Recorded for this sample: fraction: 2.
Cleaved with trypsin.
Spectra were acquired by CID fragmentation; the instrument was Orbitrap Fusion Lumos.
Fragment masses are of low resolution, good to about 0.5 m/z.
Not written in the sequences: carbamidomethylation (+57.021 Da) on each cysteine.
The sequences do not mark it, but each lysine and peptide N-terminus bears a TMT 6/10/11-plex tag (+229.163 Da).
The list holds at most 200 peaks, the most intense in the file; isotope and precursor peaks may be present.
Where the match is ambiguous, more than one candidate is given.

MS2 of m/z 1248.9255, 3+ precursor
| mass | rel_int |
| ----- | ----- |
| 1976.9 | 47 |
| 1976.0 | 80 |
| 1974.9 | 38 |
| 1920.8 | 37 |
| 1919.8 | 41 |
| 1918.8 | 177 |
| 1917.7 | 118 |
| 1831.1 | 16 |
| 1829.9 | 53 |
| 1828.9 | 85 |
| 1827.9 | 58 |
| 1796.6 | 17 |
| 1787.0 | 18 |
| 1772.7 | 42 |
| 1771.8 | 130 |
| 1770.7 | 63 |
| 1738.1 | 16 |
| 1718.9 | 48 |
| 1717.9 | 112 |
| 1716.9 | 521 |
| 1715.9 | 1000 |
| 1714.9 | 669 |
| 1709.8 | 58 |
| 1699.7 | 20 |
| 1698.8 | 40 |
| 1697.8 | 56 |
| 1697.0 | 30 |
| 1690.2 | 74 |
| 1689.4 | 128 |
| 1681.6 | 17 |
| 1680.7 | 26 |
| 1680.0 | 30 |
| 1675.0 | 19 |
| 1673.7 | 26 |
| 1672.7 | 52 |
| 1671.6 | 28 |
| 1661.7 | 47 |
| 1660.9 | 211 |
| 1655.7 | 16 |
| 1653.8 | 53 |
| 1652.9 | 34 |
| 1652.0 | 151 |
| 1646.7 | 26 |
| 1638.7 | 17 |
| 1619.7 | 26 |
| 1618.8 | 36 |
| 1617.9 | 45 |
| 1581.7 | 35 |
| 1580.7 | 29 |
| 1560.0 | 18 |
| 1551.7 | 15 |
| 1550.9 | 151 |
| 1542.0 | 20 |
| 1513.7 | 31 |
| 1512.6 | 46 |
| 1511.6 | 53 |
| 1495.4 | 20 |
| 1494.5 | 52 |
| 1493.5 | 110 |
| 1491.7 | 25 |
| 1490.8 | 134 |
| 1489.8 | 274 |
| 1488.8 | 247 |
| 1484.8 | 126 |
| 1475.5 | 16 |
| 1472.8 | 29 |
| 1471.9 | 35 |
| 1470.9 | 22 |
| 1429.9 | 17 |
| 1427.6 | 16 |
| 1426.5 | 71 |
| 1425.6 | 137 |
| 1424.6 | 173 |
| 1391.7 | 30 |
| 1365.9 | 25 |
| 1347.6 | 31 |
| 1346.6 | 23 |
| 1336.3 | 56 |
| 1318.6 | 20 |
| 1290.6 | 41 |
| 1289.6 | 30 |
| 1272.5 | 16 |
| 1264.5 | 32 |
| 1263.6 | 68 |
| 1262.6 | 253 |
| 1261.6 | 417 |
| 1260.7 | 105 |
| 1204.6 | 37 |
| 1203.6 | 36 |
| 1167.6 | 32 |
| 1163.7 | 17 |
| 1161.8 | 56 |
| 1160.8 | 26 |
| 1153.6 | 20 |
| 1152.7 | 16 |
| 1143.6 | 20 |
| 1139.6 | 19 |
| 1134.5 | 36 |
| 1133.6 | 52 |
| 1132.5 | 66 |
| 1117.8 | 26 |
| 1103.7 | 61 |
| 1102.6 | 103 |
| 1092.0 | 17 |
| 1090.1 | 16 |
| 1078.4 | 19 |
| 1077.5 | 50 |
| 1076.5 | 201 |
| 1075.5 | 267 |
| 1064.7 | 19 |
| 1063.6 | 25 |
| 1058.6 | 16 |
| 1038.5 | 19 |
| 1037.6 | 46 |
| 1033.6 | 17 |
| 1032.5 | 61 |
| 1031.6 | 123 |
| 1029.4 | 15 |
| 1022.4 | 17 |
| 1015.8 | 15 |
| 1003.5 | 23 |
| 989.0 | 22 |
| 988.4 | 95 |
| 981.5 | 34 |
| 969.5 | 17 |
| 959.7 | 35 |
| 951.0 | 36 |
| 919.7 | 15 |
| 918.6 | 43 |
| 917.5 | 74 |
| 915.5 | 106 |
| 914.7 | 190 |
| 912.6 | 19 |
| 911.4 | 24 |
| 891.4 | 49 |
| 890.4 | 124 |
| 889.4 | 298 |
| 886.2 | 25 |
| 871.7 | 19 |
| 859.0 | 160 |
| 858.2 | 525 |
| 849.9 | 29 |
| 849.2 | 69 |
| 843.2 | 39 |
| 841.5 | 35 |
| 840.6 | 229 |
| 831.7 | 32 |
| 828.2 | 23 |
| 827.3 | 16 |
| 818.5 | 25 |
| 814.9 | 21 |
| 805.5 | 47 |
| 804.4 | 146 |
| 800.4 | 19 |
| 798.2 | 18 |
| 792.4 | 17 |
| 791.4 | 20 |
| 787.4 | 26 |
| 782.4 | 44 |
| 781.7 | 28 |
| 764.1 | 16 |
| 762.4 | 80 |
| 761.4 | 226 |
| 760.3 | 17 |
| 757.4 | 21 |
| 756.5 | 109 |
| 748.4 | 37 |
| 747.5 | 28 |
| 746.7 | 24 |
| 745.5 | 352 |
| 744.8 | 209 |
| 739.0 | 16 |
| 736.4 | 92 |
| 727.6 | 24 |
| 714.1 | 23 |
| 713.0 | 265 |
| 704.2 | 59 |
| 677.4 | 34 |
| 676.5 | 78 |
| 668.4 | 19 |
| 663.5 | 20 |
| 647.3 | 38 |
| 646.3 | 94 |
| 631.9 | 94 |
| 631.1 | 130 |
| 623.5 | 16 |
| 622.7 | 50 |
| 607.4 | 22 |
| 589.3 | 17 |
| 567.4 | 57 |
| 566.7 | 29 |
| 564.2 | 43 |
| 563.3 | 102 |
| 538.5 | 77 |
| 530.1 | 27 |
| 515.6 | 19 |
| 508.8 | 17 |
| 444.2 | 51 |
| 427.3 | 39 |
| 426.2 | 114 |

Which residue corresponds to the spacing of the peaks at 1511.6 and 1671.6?
The interval measures 160.0 and matches cysteine (C) with carbamidomethylation, residue mass 160.0.

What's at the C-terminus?
R (arginine).

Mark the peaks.
426.2: y4
563.3: y5
676.5: y6
804.4: y7
917.5: y8
1031.6: y9
1102.6: y10
1203.6: y11
1260.7: y12
1391.7: y13
1488.8: y14
744.8: y14 2+
1617.9: y15
1714.9: y16
858.2: y16 2+
1827.9: y17
914.7: y17 2+
988.4: y18 2+
1037.6: y19 2+
745.5: y20 3+
646.3: b4
761.4: b5
889.4: b6
1075.5: b7
1132.5: b8
1261.6: b9
1424.6: b10
713.0: b10 2+
1511.6: b11
756.5: b11 2+
1671.6: b12
1917.7: b14
787.4: y7-NH3
631.1: y12 2+ or b9 2+
427.3: y4 M+1
564.2: y5 M+1
647.3: b4 M+1
677.4: y6 M+1
762.4: b5 M+1
805.5: y7 M+1
890.4: b6 M+1
918.6: y8 M+1
1032.5: y9 M+1
1076.5: b7 M+1
1103.7: y10 M+1
1133.6: b8 M+1
1262.6: b9 M+1
1425.6: b10 M+1
1489.8: y14 M+1
1512.6: b11 M+1
1618.8: y15 M+1

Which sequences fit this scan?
{"VDSDDQWGEYSCVFLPEPMGTANIQLHGPPR": 0.99}

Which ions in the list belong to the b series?
b4, b5, b6, b7, b8, b9, b10, b11, b12 and b14.

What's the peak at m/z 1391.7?
m/z 1391.7 is assigned as y13, that is, the last 13 residues (MGTANIQLHGPPR), charge 1+.